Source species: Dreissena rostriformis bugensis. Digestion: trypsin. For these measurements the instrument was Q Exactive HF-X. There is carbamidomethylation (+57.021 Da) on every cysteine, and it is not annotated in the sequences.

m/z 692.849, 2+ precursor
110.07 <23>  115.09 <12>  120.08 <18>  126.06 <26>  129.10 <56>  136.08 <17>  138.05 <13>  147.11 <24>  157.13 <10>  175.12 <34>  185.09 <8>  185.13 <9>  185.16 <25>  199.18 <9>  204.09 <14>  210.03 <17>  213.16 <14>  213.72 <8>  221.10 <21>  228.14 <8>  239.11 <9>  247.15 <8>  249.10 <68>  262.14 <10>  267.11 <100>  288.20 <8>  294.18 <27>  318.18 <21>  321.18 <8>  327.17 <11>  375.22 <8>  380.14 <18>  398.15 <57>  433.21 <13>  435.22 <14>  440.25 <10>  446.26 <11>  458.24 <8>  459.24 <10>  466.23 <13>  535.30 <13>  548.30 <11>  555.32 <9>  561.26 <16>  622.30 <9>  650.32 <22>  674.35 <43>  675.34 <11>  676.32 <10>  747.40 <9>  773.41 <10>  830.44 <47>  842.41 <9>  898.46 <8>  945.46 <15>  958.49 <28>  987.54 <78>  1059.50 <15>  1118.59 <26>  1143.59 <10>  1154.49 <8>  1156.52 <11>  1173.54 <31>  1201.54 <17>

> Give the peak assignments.
y1: 147.11
y3: 321.18
y4: 435.22
y5: 548.30
y9: 987.54
y10: 1118.59
b2: 267.11
b3: 398.15
y1-18: 129.10
b2-18: 249.10
b3-18: 380.14
a2: 239.11
internal PTQ: 327.17
internal PTQL: 440.25
immonium H: 110.07

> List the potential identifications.
EHMPTQLLNSSK (confidence 99%)
Probably co-isolated: VLNNDGVIQEER, 2+, precursor 693.35. Ions: y1 175.12, b2 213.16, y3 433.21, y4 561.26, y5 674.35, y6 773.41, y7 830.44, y8 945.46, y10 1173.54